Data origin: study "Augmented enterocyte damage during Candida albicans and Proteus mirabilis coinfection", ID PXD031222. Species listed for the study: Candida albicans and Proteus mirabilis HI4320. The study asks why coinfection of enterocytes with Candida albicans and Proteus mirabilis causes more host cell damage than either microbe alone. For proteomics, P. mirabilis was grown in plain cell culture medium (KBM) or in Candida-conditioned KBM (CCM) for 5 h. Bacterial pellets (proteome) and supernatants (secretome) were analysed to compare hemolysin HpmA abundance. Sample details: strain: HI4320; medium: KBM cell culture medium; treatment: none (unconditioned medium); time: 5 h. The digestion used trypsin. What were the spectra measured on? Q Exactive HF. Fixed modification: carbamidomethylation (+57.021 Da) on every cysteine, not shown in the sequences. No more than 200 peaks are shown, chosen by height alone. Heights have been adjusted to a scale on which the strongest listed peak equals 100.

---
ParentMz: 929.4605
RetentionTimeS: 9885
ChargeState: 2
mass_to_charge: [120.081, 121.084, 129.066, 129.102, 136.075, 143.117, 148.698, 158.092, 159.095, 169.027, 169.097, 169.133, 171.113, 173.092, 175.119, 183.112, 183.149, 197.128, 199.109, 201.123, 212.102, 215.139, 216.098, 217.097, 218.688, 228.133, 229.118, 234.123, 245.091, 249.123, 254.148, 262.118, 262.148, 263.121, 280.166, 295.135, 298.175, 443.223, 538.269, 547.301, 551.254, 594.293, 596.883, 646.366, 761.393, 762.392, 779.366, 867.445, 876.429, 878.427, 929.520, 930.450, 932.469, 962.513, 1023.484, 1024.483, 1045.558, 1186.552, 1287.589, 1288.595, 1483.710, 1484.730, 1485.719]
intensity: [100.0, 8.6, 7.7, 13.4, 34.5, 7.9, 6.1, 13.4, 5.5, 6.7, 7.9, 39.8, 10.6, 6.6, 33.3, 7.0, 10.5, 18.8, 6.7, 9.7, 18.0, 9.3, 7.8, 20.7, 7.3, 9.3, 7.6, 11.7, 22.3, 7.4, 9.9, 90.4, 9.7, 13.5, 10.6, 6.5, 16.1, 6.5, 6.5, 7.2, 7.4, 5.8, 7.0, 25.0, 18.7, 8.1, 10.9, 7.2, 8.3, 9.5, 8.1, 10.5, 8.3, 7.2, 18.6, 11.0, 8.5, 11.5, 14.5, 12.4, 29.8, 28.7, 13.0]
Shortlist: {"FNIPVTYFDDVIMQR": 0.99}
Modified residues: none
Molecular formula: C86H128N20O24S
Intensity explained: 64%
Backbone bonds with an ion: 10 of 14
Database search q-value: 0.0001
Source protein: Hex regulon repressor (RpiR-family transcriptional regulator) (hexR, B4EVU3)
Protein positions: 153-167
Organism: Proteus mirabilis
Observed mass: 1856.906 Da
Stretches of unproven order: F1-N2, P4-V5, I12-Q14
Assignments: 120.081 F immonium, 121.084 F immonium isotope, 136.075 Y immonium, 158.092 y1-NH3+, 169.133 internal PV-CO, 175.119 y1+, 183.112 internal VT-H2O, 197.128 internal PV, 201.123 internal VT, 228.133 internal NI, 234.123 a2+, 245.091 b2-NH3+, 262.118 b2+, 263.121 b2+ isotope, 280.166 internal PVT-H2O, 298.175 internal PVT, 547.301 y4+, 646.366 y5+, 761.393 y6+, 762.392 y6+ isotope, 876.429 y7+, 1023.484 y8+, 1024.483 y8+ isotope, 1186.552 y9+, 1287.589 y10+, 1288.595 y10+ isotope, 1483.710 y12+